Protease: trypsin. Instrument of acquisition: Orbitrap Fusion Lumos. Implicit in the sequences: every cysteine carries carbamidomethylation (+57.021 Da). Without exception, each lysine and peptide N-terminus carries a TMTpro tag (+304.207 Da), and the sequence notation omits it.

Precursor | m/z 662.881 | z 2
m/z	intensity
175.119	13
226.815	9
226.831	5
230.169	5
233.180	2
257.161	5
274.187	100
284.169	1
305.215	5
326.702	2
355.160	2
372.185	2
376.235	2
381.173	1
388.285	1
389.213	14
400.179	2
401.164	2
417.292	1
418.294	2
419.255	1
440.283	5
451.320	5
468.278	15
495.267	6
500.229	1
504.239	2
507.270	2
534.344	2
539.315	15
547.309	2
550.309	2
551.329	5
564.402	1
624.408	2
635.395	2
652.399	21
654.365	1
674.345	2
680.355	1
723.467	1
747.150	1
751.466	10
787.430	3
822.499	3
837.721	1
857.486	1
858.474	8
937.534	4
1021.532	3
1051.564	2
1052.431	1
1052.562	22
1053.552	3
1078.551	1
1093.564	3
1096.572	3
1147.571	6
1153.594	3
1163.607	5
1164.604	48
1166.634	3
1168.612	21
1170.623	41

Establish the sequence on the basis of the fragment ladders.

The neutral mass is 1323.747 Da for the 2+ precursor at m/z 662.881.

Start at 19.018 (water plus a proton) and follow the y series from the C-terminus:
y1 175.119: +156.101 = R
y2 274.187: +99.068 = V
y3 389.213: +115.026 = D
y? 857.486: +468.273 = an unassigned stretch
Remaining mass between the last y ion and MH+: 467.27 = Y with the terminal +304.21

b-ion ladder, read starting at the N-terminus, from a single proton (1.007):
b1 468.278: +467.271 = Y with the terminal +304.21
b2 539.315: +71.037 = A
b3 652.399: +113.084 = L/I
b4 751.466: +99.067 = V
b5 822.499: +71.033 = A
b7 1051.564: +229.065 = perhaps D + N (order unknown)
What remains between the final b ion and the whole peptide (MH+, less water)? 255.18 = perhaps R + V (order unknown)

Across the two ladders, b 822.499 to the complement of y 389.213: 114.05 = N

It matches YAIVANDVR, which is 1323.747 Da by calculation. The masses do not tell L from I, so that choice is not read from the ladders.

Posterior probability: 0.99
Peak annotations: 175.119 -> y1, 257.161 -> y2-NH3, 274.187 -> y2, 305.215 -> whole tag, 372.185 -> y3-NH3, 389.213 -> y3, 400.179 -> internal VAND, 440.283 -> a1, 468.278 -> b1, 539.315 -> b2, 624.408 -> a3, 652.399 -> b3, 654.365 -> precursor-NH3 2+, 723.467 -> a4, 751.466 -> b4, 822.499 -> b5, 857.486 -> y8, 1051.564 -> b7